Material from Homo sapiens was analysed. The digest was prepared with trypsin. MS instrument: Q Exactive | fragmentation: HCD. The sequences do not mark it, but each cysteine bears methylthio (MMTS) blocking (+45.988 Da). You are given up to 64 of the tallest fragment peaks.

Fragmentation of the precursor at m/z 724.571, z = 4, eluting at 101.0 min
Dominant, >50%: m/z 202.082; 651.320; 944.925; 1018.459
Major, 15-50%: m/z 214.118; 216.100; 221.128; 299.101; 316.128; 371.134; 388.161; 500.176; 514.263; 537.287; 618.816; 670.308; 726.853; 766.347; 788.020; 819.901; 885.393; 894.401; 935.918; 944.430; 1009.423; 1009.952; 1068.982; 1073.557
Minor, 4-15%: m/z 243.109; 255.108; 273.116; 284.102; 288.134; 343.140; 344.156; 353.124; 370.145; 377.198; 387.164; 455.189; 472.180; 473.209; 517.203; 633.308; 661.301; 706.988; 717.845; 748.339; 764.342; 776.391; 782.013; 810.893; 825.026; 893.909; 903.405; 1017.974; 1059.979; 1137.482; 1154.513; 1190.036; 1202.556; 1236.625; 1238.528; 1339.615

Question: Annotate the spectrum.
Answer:
377.198	y3 +TEK
514.263	y4 +H
651.320	y5 +H
766.347	y6 +N(+0.98)
903.405	y7 +H
1202.556	y10 +EGL
1339.615	y11 +H
670.308	y11++
726.853	y12++ +L
776.391	y13++ +V
819.901	y14++ +S
894.401	y15++ +C
944.925	y16++ +T
1018.459	y17++ +F
1068.982	y18++ +T
1154.513	y20++ +GN
1190.036	y21++ +A
202.082	b2 +SN
388.161	b3 +W
517.203	b4 +E
633.308	y5-H2O
748.339	y6-H2O
885.393	y7-H2O
661.301	y11-H2O++
717.845	y12-H2O++
810.893	y14-H2O++
935.918	y16-H2O++
1009.952	y17-NH3++
1059.979	y18-H2O++
371.134	b3-NH3
500.176	b4-NH3
243.109	int. AGN
288.134	int. WE-CO
316.128	int. WE
344.156	int. AGNT
387.164	int. WEA

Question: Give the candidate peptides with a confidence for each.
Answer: SNWEAGNTFTCSVLHEGLHN(+0.98)HHTEK
Confidence: confident

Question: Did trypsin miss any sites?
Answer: Missed cleavages: none.

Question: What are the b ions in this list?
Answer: b2, b3 and b4.

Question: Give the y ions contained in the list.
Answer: y3, y4, y5, y6, y7, y10, y11, y12, y13, y14, y15, y16, y17, y18, y20 and y21.